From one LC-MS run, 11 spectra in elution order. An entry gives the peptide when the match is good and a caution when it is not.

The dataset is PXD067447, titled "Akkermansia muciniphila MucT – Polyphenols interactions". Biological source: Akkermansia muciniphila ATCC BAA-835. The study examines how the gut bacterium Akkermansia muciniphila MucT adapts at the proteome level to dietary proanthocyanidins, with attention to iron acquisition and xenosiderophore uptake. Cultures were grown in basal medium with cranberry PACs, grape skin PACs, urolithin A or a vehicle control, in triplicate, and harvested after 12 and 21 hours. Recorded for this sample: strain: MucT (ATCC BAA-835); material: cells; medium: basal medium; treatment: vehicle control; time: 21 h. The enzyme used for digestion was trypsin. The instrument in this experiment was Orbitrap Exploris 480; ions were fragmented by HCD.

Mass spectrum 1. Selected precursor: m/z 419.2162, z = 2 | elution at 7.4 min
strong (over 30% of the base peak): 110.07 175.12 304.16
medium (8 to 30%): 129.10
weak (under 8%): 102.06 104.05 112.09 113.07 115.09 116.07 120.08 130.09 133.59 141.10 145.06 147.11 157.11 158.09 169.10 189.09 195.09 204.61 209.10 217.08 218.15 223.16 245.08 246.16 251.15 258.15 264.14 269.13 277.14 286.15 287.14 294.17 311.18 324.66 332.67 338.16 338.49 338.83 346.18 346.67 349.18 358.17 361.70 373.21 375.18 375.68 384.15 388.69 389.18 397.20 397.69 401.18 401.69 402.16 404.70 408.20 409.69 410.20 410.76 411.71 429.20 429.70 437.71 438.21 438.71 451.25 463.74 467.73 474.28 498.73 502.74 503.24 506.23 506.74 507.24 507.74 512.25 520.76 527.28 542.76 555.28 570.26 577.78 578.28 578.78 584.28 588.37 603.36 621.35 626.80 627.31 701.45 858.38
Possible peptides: {"DTFKGNR": "70%"}
Fragment ions: 175.12 is y1, 120.08 is immonium F, 217.08 is b2, 346.18 is y3, 158.09 is y1-NH3, 474.28 is y4, 112.09 is immonium R-NH3, 621.35 is y5, 311.18 is y5++, 189.09 is a2, 361.70 is y6++, 157.11 is y1-H2O

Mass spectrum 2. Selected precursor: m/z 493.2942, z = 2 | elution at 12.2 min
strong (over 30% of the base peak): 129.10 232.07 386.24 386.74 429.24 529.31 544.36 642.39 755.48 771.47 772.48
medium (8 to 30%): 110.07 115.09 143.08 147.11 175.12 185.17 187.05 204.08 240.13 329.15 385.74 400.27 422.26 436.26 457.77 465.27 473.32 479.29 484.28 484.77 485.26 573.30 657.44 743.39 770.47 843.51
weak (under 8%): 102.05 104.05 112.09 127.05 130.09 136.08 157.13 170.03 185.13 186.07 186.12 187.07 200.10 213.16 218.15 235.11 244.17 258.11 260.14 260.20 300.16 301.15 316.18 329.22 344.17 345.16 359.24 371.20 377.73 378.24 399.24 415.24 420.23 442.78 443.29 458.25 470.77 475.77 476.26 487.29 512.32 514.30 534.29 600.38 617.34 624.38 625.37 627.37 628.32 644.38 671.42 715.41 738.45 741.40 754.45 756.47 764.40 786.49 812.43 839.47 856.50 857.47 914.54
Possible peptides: {"QEAIRK[Acetyl]AK": "35%"}
Fragment ions: 129.10 is y1-H2O, 544.36 is y4, 657.44 is y5, 147.11 is y1, 329.15 is b3, 484.28 is precursor-H2O++, 258.11 is b2, 130.09 is y1-NH3, 102.05 is immonium E, 301.15 is a3, 329.22 is y5++, 112.09 is immonium R-NH3, 218.15 is y2, 839.47 is b7

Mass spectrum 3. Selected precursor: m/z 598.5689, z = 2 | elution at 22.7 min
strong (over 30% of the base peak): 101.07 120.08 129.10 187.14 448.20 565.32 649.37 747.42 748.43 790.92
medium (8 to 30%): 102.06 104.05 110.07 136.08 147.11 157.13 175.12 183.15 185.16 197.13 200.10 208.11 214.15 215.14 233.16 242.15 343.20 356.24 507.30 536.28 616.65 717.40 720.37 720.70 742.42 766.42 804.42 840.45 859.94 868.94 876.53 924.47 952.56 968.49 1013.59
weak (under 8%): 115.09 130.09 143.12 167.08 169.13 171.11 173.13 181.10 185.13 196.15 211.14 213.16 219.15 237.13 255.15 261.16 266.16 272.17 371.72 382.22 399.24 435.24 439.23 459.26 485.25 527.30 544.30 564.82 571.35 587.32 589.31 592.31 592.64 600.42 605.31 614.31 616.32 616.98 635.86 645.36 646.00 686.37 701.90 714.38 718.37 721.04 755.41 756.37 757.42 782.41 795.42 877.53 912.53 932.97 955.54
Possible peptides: no confident match

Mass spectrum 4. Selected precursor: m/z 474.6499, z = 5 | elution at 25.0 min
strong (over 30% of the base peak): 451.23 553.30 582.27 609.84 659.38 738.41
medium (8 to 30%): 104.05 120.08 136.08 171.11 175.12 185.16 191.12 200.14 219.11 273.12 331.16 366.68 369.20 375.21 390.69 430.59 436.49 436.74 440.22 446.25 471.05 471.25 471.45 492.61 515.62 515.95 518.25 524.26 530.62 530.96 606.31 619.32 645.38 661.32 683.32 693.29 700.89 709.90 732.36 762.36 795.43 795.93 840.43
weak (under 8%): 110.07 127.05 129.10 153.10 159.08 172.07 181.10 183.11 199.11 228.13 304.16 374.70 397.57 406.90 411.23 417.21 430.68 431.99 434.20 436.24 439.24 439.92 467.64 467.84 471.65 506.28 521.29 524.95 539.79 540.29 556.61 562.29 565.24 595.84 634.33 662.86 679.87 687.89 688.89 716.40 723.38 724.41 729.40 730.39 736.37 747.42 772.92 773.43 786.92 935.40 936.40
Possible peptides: {"RFAAYKRPDLVTGNPTMFER": "99%"}
Fragment ions: 582.27 is y4, 451.23 is y3, 738.41 is b13++, 659.38 is b11++, 609.84 is b10++, 553.30 is b9++, 683.32 is y5, 175.12 is y1, 171.11 is int. PT-CO, 795.93 is b14++ isotope, 471.25 is precursor-NH3^5, 530.96 is b14+++ isotope, 120.08 is immonium F, 104.05 is immonium M, 795.43 is b14++, 191.12 is int. FA-CO, 390.69 is y6++, 762.36 is y6-H2O, 471.05 is precursor-H2O^5, 530.62 is b14+++, 136.08 is immonium Y, 471.45 is precursor-NH3^5 isotope, 492.61 is b13+++, 446.25 is b4, 709.90 is b12++, 273.12 is int. TGN, 700.89 is b12-H2O++, 219.11 is int. FA, 375.21 is b3, 304.16 is y2, 439.92 is b11+++, 729.40 is b13-H2O++, 159.08 is int. TG, 406.90 is b10+++, 181.10 is int. PT-H2O, 471.65 is precursor-NH3^5 2nd isotope, 565.24 is y4-NH3, 172.07 is int. GN, 199.11 is int. PT, 786.92 is b14-NH3++

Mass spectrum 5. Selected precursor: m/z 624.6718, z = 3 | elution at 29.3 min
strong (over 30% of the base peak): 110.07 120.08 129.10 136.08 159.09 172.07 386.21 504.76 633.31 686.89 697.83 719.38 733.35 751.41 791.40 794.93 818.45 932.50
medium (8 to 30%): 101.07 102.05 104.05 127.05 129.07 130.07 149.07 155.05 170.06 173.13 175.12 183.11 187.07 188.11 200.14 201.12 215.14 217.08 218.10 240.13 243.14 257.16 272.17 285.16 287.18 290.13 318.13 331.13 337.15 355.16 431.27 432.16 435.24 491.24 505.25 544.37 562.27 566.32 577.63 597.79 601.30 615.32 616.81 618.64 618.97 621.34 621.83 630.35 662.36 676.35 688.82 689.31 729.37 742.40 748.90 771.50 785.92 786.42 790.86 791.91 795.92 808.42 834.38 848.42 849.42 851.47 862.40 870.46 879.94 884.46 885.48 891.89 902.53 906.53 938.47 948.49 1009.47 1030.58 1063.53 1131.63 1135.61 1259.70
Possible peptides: unidentified

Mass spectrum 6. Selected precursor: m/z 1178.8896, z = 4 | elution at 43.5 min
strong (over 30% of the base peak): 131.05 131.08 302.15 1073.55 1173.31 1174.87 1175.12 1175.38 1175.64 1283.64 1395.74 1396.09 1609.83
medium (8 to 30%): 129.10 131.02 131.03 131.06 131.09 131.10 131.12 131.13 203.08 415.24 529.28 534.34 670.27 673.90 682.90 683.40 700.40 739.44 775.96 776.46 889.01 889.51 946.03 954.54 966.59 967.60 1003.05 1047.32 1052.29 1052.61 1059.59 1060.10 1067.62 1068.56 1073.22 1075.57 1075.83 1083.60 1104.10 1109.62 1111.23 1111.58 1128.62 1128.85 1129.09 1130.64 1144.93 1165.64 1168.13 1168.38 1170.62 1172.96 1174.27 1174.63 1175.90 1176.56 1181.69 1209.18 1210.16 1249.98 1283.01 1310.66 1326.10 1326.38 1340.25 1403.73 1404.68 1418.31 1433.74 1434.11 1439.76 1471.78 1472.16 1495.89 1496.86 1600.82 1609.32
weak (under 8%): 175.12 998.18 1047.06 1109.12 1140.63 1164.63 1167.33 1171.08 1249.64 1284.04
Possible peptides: unassigned

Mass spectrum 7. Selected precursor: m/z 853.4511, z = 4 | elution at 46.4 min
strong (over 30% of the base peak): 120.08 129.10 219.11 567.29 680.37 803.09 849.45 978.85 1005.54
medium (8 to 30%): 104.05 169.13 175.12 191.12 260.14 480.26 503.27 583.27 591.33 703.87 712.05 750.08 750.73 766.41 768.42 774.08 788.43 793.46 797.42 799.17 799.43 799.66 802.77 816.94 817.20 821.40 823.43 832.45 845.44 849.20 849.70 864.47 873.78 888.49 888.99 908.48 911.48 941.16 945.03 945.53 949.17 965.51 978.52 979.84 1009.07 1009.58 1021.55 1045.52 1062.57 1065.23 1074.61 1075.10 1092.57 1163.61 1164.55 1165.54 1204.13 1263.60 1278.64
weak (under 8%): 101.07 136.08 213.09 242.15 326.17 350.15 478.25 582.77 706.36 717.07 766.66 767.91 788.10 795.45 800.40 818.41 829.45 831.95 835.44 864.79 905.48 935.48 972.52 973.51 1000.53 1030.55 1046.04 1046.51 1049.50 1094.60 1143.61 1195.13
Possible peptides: no reliable match

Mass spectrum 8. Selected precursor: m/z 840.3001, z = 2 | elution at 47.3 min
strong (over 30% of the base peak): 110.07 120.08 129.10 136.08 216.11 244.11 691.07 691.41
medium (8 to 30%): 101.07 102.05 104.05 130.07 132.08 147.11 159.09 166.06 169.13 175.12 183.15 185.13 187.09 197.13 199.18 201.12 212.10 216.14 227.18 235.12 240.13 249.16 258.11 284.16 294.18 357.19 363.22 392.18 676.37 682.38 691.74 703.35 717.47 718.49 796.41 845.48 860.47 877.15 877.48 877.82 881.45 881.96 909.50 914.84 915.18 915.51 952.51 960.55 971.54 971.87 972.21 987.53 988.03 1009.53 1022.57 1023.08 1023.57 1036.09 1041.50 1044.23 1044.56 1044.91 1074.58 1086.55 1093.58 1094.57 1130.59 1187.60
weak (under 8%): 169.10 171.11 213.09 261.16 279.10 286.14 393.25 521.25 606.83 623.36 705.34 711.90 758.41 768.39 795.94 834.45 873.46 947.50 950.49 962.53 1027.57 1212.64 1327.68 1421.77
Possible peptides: unassigned

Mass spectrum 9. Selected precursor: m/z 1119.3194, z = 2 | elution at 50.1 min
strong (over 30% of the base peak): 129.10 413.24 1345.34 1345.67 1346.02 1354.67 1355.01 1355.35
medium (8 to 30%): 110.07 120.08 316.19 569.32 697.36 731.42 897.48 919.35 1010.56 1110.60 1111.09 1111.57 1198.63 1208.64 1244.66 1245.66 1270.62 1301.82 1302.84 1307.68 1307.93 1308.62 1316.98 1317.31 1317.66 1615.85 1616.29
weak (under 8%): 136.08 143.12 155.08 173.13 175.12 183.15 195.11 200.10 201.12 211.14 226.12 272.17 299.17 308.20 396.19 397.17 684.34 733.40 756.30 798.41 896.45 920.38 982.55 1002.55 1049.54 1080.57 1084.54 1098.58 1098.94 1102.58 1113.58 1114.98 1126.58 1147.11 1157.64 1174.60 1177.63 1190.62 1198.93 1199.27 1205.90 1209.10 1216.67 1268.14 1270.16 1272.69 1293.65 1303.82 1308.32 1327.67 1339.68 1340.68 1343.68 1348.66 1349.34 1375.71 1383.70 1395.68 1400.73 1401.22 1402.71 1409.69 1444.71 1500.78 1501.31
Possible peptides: not identified

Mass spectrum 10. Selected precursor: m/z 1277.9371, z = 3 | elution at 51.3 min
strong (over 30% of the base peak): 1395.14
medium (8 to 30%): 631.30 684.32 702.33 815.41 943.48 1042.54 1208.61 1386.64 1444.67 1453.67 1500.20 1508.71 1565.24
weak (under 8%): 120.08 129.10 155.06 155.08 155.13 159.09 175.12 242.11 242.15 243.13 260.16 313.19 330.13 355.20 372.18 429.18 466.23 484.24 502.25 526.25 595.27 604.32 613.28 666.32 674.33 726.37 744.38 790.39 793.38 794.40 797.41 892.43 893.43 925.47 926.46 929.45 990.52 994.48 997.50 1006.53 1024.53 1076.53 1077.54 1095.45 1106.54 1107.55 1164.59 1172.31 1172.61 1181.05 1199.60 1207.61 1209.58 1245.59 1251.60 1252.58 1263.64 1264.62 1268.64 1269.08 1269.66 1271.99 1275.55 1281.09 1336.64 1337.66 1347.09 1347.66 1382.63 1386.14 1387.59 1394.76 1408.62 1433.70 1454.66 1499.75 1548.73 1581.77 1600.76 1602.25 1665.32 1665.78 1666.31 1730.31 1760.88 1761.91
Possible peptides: {"ASTLEEALQVPM[Oxidation]AEGTTEEYIK[Acetyl]AMCSSIGENMALR": "80%", "ASTLEEALQVPMAEGTTEEYIK[Acetyl]AM[Oxidation]CSSIGENMALR": "10%"}
Positional isomers that this scan does not fully resolve.
Fragment ions (first sequence): 815.41 is b8, 702.33 is b7, 1042.54 is b10, 943.48 is b9, 1386.64 is y25-H2O++, 1500.20 is y27-H2O++, 631.30 is b6, 684.32 is b7-H2O, 613.28 is b6-H2O, 790.39 is y7, 242.11 is b3-H2O, 797.41 is b8-H2O, 1268.64 is b12-H2O, 1665.78 is y30++, 175.12 is y1, 1077.54 is y10, 1382.63 is y13, 1024.53 is b10-H2O, 925.47 is b9-H2O, 502.25 is b5, 604.32 is y5, 372.18 is int. LEE, 484.24 is b5-H2O, 355.20 is b4-H2O, 990.52 is y9, 1252.58 is b23-NH3++, 1730.31 is y31++, 330.13 is int. EEA, 674.33 is a7, 1347.09 is y24++, 926.46 is b9-NH3, 313.19 is int. ALQ

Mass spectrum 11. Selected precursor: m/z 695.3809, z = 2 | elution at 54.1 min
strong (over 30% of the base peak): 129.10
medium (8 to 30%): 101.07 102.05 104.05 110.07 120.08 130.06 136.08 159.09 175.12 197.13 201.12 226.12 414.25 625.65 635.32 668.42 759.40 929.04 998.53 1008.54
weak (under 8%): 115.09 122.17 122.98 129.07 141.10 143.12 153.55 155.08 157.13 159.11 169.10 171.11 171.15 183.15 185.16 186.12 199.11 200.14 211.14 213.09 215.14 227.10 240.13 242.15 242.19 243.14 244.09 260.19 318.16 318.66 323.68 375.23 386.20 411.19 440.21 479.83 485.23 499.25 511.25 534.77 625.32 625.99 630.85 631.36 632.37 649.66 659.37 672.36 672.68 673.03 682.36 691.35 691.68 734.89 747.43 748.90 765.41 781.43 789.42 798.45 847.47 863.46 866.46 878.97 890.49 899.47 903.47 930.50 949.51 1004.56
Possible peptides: unknown